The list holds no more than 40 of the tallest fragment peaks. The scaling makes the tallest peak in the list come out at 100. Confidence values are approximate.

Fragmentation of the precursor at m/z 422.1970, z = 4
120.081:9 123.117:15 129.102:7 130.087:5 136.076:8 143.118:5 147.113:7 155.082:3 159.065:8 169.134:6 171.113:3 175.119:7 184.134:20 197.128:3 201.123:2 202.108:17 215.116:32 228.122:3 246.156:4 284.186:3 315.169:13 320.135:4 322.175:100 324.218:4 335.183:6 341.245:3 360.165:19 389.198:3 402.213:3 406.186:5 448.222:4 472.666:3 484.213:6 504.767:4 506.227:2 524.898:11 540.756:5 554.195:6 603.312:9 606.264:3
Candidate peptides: {"LGPVVIYGQDAEC[Carbamidomethyl]AR + a calcium ion in place of two protons (+37.947 Da) (site open)": 0.40}
Measured neutral mass: 1684.759 Da
Peaks accounted for:
120.081 9 ?
123.117 15 ?
129.102 7 ?
130.087 5 ?
136.076 8 imm. Y
143.118 5 a2
147.113 7 ?
155.082 3 ?
159.065 8 ?
169.134 6 ?
171.113 3 b2
175.119 7 y1
184.134 20 ?
197.128 3 ?
201.123 2 ?
202.108 17 ?
215.116 32 ?
228.122 3 ?
246.156 4 y2
284.186 3 ?
315.169 13 ?
320.135 4 ?
322.175 100 ?
324.218 4 ?
335.183 6 ?
341.245 3 ?
360.165 19 ?
389.198 3 ?
402.213 3 ?
406.186 5 y3
448.222 4 ?
472.666 3 y8²⁺
484.213 6 ?
504.767 4 ?
506.227 2 ?
524.898 11 ?
540.756 5 ?
554.195 6 y9²⁺
603.312 9 ?
606.264 3 y5

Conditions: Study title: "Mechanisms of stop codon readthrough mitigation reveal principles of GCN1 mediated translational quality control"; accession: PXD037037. Organisms in this study: Caenorhabditis elegans and Homo sapiens. Proteolysis was carried out with trypsin. MS instrument: Q Exactive HF | fragmentation: HCD.